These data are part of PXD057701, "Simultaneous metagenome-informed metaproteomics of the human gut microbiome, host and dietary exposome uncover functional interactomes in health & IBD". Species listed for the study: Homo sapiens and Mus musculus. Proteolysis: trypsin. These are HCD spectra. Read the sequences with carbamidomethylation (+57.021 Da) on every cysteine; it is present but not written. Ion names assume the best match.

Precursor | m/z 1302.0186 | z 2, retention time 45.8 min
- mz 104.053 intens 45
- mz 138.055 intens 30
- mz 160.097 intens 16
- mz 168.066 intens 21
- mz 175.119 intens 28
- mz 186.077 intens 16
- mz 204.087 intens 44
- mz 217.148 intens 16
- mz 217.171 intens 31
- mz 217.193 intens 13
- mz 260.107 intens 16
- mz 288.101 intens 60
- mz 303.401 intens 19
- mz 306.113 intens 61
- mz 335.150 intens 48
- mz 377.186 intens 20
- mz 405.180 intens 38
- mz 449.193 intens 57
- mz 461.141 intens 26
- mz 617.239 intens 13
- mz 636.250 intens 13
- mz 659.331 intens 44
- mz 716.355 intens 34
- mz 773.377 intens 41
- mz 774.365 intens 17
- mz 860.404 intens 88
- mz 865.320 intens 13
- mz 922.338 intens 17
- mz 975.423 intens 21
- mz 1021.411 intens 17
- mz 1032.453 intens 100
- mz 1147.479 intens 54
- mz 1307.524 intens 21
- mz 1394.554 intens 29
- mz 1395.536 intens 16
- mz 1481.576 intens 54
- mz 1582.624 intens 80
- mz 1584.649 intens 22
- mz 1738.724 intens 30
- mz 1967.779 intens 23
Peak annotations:
- 175.12: y1
- 335.15: y2
- 449.19: y3
- 659.33: y5
- 716.36: y6
- 773.38: y7
- 860.40: y8
- 975.42: y9
- 1032.45: y10
- 1147.48: y11
- 1307.52: y12
- 1394.55: y13
- 1481.58: y14
- 1582.62: y15
- 1738.72: y17
- 1967.78: y20
- 306.11: b3
- 405.18: b4
- 636.25: b6
- 865.32: b9
- 922.34: b10
- 1021.41: b11
- 288.10: b3-H2O
- 377.19: a4
- 260.11: int VC
- 104.05: imm. M
Assignment: SSMVCAGGDGVTSSCN(deam)GDSGGPLNCR - 99%
Chemical formula: C97H159N33O43S4 | Precursor error: +2.8 ppm | Intensity explained: 78% | Bond coverage: 19 of 25 | Source protein: Chymotrypsin-like elastase family member 2A (Cela2a, P05208) | Order taken from the database: S1-M3, C5-A6, G7-D9, P22-L23